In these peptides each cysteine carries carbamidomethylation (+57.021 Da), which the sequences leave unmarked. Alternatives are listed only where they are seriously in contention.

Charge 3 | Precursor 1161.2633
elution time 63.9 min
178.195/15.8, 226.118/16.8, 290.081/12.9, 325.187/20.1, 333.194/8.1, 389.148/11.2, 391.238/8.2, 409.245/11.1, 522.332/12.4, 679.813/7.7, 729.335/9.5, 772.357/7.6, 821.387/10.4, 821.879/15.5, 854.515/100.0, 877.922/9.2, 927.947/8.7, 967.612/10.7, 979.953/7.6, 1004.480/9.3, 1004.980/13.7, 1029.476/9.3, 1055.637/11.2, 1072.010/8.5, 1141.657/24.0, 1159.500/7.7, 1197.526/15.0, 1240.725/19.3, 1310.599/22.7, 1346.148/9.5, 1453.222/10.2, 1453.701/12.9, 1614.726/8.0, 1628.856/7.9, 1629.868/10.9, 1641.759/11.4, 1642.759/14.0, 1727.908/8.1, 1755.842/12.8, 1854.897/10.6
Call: unassigned
Observed mass: 3480.768 Da

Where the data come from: Source species: Homo sapiens. Conditions of this sample: strain: HEK-293T; material: cells; genotype: Flag empty vector; treatment: anti-Flag immunoprecipitation; time: 48 h after transfection; extract: Flag M2-agarose pull-down, SDS-PAGE. Protease: trypsin. Fragmentation: HCD; instrument: Orbitrap Fusion Lumos.